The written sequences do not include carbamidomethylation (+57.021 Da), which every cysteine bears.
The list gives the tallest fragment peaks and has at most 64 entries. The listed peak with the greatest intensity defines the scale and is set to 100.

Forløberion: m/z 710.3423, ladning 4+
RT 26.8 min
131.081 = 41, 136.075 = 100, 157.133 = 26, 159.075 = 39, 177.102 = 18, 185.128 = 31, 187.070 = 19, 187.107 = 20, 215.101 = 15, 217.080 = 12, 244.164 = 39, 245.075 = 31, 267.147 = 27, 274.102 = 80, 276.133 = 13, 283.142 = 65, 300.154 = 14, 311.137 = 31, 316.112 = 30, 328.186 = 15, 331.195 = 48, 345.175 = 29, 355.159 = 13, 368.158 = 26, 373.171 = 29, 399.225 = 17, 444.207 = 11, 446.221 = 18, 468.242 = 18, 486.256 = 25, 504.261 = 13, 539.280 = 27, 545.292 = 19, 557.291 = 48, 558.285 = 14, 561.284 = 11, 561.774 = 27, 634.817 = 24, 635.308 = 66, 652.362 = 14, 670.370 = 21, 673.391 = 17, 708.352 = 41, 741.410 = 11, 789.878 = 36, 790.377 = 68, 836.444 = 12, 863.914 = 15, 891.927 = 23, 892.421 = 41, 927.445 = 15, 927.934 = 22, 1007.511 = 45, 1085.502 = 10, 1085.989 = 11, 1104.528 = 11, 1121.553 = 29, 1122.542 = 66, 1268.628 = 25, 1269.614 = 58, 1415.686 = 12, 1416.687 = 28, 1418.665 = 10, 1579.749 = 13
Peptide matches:
* SADVLALADEAGFYFFNGNYKVDSPK, 0.99
PTMs: none
Explained intensity: 77%
Protein: ADAMTS-like protein 2 (Adamtsl2, Q7TSK7)
Position in protein: 250-275
Taxon: Mus musculus
Ion assignments: 131.081 a2, 136.075 imm. Y, 157.133 int LA-CO, 159.075 b2, 185.128 int LA, 187.070 int AD, 215.101 y4-NH3++, 217.080 int DE-CO, 244.164 y2, 245.075 int DE, 274.102 b3, 276.133 int AGF, 283.142 int FY-CO, 300.154 int LAD, 311.137 int FY, 316.112 int ADE, 328.186 y6-H2O++, 331.195 y3, 345.175 a4, 355.159 b4-H2O, 368.158 int GFY, 373.171 b4, 399.225 int ADVL, 446.221 y4, 468.242 b5-H2O, 486.256 b5, 504.261 y9++, 539.280 b6-H2O, 545.292 y5, 557.291 b6, 561.284 y10++, 634.817 y11++, 652.362 b7-H2O, 670.370 b7, 673.391 y6, 708.352 y12++, 741.410 b8, 789.878 y13++, 790.377 y13++ isotope, 836.444 y7, 891.927 y15++, 892.421 y15++ isotope, 927.445 y16++, 1007.511 y9, 1104.528 y10-NH3, 1121.553 y10, 1268.628 y11, 1415.686 y12

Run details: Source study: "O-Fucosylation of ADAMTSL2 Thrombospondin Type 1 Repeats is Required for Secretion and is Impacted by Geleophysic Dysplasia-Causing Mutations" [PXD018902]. Sampled organism(s): Mus musculus. Experimental condition: strain: HEK293T (expression host); material: purified recombinant ADAMTSL2-Myc-6xHis protein. Protein cleavage by trypsin. Instrument: Q Exactive (fragmentation by HCD).